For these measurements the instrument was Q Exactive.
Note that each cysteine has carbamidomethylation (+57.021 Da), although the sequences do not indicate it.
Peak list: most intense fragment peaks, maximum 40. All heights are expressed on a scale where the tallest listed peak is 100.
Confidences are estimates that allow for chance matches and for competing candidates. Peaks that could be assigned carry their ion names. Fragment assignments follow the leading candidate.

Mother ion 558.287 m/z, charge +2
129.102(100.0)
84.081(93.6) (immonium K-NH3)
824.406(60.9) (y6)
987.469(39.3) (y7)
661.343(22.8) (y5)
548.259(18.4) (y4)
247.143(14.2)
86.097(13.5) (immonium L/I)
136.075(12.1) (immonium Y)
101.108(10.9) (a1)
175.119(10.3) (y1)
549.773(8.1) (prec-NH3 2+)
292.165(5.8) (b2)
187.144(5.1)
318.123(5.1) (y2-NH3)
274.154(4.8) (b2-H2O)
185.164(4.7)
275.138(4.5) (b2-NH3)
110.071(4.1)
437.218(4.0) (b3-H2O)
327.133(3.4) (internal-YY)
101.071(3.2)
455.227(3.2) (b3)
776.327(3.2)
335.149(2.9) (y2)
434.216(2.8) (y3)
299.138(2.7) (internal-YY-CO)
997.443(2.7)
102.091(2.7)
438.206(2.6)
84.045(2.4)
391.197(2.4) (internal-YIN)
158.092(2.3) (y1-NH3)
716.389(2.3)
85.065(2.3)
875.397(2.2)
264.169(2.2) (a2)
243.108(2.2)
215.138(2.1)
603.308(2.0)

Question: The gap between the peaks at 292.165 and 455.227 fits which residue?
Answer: The two peaks differ by 163.062; this matches tyrosine (Y), residue mass 163.063.

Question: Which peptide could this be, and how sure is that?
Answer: KYYINVCR, 0.99

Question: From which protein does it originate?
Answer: Cation-independent mannose-6-phosphate receptor (IGF2R, P11717), residues 808 to 815.

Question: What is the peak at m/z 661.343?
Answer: Ion: y5. m/z: 661.343. Corresponds to the last 5 residues (INVCR), charge 1+.

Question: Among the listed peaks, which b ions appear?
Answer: b2 and b3.